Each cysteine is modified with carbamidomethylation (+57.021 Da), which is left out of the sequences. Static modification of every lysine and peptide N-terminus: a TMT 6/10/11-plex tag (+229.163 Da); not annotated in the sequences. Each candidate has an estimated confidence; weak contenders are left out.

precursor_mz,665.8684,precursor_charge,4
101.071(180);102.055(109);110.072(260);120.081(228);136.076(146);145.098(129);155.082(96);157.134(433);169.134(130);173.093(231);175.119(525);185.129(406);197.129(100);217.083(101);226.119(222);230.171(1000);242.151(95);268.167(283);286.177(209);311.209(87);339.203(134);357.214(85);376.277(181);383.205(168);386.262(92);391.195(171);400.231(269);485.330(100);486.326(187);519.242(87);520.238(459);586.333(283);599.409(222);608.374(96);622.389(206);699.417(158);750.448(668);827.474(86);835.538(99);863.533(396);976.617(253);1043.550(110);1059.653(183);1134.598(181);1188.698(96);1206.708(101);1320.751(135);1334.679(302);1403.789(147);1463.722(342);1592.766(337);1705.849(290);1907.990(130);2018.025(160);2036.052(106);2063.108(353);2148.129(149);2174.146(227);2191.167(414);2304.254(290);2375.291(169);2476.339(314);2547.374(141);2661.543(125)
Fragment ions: 101.071 -> imm(Q) | 102.055 -> imm(E) | 110.072 -> imm(H) | 175.119 -> y(1) | 230.171 -> intact tag | 383.205 -> y(3)-NH3 | 400.231 -> y(3) | 485.330 -> b(3) | 586.333 -> y(5) | 622.389 -> b(4) | 699.417 -> y(6) | 750.448 -> b(5) | 827.474 -> y(7) | 835.538 -> a(6) | 863.533 -> b(6) | 976.617 -> b(7) | 1043.550 -> y(9) | 1059.653 -> b(8)-H2O | 1188.698 -> b(9)-H2O | 1206.708 -> b(9) | 1320.751 -> b(10) | 1403.789 -> b(11)-H2O
Call: AAIHQILTENTPVSEQLSVPQR
Probability: 99%
Modifications: only the fixed ones
Chemical formula: C113[13C]4H195N32[15N]O37
Error: -1.9 ppm
Share of listed intensity explained: 39%
Bond coverage: 13 of 21
Neutral mass: 2659.444 Da

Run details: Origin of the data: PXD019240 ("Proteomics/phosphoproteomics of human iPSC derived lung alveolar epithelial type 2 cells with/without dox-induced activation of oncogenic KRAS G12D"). This sample is of Homo sapiens origin. Conditions of this sample: strain: iPSC line with NKX2-1 GFP and SFTPC tdTomato reporters; material: iPSC-derived alveolar epithelial type 2 cells; genotype: doxycycline-inducible KRAS G12D in AAVS1; extract: whole proteome; tmt mix: doxycycline vs vehicle. Enzymatic digestion was performed using trypsin. The mass spectrometer used for acquisition was Q Exactive HF-X. Fragment peaks have been charge-reduced to 1+ wherever their charge could be determined.